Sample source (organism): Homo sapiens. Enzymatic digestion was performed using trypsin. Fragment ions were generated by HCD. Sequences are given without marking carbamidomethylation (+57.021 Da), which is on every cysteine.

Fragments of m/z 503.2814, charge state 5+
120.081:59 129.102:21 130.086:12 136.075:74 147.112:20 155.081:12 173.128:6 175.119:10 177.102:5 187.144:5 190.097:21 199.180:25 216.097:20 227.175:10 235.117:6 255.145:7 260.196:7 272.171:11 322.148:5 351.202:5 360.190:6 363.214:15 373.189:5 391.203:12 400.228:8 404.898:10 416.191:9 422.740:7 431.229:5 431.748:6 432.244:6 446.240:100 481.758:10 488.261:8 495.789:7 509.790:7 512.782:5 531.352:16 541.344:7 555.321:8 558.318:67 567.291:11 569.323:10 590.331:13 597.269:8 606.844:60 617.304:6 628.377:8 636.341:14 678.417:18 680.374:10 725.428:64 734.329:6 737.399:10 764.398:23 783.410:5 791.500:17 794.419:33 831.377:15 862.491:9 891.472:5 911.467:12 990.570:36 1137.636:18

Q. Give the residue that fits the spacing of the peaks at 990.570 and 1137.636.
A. The two peaks differ by 147.066; this matches phenylalanine (F), residue mass 147.068.

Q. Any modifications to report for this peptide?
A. None to report.

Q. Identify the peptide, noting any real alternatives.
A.
  LLQGRPPLDFYPPGVHPSGLVPR | 99%

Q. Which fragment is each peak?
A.
136.075  Imm-Y
558.318  y11++
725.428  y7
606.844  y12++
120.081  Imm-F
990.570  b9
199.180  a2
1137.636  b10
363.214  y7++
155.081  internal PG
272.171  y2
569.323  b10++
404.898  y12+++
227.175  b2
175.119  y1
862.491  y8
628.377  y6
488.261  internal PPGVH
422.740  y8-H2O++
509.790  y10++
495.789  b9++
255.145  y2-NH3
541.344  y5
235.117  internal HP
431.748  y8++
351.202  internal PPGV
322.148  internal HPS

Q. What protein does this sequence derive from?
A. Protein PRRC2A (PRRC2A, P48634), residues 734 to 756.

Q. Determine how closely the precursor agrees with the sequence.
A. The theoretical value, m/z 503.2823, yields a relative error of -1.8 ppm.

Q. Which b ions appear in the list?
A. b2, b9 and b10.

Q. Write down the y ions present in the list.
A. y1, y2, y5, y6, y7, y8, y10, y11 and y12.